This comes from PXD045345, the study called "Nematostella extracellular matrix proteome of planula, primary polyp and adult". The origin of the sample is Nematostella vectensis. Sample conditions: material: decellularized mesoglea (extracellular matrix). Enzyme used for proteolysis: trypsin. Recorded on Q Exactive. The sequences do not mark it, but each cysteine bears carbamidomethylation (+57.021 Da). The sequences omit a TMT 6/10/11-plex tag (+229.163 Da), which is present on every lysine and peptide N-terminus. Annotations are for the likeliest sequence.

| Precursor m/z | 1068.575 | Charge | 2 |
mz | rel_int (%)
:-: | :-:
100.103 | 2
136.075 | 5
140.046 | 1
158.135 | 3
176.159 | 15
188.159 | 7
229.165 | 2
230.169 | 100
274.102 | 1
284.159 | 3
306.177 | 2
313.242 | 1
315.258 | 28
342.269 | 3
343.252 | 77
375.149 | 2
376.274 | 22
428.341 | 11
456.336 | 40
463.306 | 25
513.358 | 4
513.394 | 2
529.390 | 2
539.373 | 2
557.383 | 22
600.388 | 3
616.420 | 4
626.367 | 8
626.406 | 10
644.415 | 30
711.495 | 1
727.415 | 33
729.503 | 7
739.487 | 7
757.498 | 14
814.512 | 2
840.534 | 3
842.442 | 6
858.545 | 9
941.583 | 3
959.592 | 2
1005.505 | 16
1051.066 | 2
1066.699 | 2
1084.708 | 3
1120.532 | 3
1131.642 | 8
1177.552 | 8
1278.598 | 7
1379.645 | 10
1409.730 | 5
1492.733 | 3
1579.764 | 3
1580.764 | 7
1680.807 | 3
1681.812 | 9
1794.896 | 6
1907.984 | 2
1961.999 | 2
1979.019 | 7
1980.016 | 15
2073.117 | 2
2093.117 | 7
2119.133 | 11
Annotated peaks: 376.27 (y1), 463.31 (y2), 626.37 (y3), 727.42 (y4), 842.44 (y5), 1005.51 (y6), 1120.53 (y7), 1177.55 (y8), 1278.60 (y9), 1379.65 (y10), 1492.73 (y11), 1579.76 (y12), 1680.81 (y13), 343.25 (b1), 456.34 (b2), 557.38 (b3), 644.42 (b4), 757.50 (b5), 858.55 (b6), 959.59 (b7), 1131.64 (b9), 1409.73 (b11), 539.37 (b3-H2O), 626.41 (b4-H2O), 739.49 (b5-H2O), 840.53 (b6-H2O), 941.58 (b7-H2O), 315.26 (a1), 428.34 (a2), 529.39 (a3), 616.42 (a4), 729.50 (a5), 274.10 (int(TGD)), 375.15 (int(TTGD)), 136.08 (imm(Y)), 230.17 (cleaved tag)
Candidate: LITSITTGDYDTYSK [99%]
Modified residues: only the fixed ones | Formula: C90[13C]8H156N18[15N]2O32 | Calculated monoisotopic mass: 2135.1404 Da | Share of listed intensity explained: 81% | Cleavages seen: 14 of 14 | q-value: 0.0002 | Species: Nematostella vectensis